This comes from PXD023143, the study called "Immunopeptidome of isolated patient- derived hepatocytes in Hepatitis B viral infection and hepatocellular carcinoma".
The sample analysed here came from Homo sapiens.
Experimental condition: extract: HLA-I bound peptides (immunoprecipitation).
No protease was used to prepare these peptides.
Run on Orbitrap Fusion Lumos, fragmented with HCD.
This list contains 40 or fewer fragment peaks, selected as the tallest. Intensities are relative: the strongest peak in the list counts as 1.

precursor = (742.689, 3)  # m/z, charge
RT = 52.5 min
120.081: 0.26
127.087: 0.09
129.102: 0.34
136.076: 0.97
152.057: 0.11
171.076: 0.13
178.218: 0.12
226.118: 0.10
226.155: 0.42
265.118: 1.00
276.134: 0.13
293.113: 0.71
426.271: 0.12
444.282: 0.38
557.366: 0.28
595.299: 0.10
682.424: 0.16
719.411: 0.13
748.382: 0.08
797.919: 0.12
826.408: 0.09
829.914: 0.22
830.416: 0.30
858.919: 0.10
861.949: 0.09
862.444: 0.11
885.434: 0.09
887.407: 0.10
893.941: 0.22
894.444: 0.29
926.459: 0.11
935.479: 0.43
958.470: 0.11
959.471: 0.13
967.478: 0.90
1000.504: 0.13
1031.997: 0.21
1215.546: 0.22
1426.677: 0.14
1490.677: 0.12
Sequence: YEFQYRPSFSSDM(ox)KPKTV
Certainty: 90%
Next best: nothing close
PTMs: oxidation on M13
Intensity explained: 76%
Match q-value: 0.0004
Source protein: Liver carboxylesterase 1 (CES1, P23141)
Position in protein: 447-464
Protein's organism: Homo sapiens
Measured neutral mass: 2225.045 Da
Matched peaks: 265.12: a2, 136.08: immonium Y, 967.48: y16^2, 293.11: b2, 935.48: y16-CH4SO^2, 226.16: KP internal, 444.28: y4, 830.42: y14^2+i, 894.44: y15^2+i, 120.08: immonium F, 893.94: y15^2, 829.91: y14^2, 1032.00: y17^2, 719.41: y6, 276.13: FQ internal, 426.27: y4-H2O, 797.92: y14-CH4SO^2, 958.47: y16-H2O^2, 862.44: y15-CH4SO^2+i, 595.30: FQYR internal, 887.41: b6, 885.43: y15-NH3^2, 861.95: y15-CH4SO^2, 748.38: y13^2